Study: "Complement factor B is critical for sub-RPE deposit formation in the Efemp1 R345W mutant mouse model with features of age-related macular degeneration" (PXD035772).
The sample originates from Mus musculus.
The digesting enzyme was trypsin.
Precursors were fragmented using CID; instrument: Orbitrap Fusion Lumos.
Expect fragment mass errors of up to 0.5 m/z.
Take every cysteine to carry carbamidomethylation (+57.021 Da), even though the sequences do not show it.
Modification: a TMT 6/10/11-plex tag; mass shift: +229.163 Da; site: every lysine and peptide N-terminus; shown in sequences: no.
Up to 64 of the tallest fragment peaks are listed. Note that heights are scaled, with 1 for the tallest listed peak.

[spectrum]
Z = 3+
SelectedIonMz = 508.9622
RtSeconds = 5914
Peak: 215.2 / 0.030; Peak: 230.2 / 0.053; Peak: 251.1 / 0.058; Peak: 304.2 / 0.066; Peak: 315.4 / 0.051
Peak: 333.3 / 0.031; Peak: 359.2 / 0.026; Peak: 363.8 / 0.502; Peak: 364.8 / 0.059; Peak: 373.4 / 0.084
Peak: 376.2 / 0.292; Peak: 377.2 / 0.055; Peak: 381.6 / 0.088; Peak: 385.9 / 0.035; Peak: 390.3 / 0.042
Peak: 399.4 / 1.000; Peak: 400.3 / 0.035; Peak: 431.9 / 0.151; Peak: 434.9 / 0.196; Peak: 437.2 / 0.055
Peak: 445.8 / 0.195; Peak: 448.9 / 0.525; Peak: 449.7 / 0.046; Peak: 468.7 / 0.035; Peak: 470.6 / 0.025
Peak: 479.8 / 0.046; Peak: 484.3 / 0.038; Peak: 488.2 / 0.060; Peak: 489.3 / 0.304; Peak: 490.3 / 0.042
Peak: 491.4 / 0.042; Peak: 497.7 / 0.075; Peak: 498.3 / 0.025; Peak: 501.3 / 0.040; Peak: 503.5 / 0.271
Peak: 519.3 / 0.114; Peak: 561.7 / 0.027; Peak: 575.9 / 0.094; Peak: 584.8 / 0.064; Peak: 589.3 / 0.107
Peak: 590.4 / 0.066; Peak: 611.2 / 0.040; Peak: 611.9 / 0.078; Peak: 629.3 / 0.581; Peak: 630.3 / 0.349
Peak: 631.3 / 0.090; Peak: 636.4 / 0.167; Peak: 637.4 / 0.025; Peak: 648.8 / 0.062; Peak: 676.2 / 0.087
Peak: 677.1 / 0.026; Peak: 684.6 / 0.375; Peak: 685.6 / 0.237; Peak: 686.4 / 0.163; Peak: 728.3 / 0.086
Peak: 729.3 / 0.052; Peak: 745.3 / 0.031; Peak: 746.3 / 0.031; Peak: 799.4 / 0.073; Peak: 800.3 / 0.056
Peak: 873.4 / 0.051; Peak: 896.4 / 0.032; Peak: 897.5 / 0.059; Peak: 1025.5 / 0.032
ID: DPKPEPVER (very weak, 35%)
Fragment matches: 304.2 (y(2)); 629.3 (y(5)); 315.4 (y(5)^2); 363.8 (y(6)^2); 799.4 (b(3)); 896.4 (b(4)); 448.9 (b(4)^2); 1025.5 (b(5)); 676.2 (b(8)^2)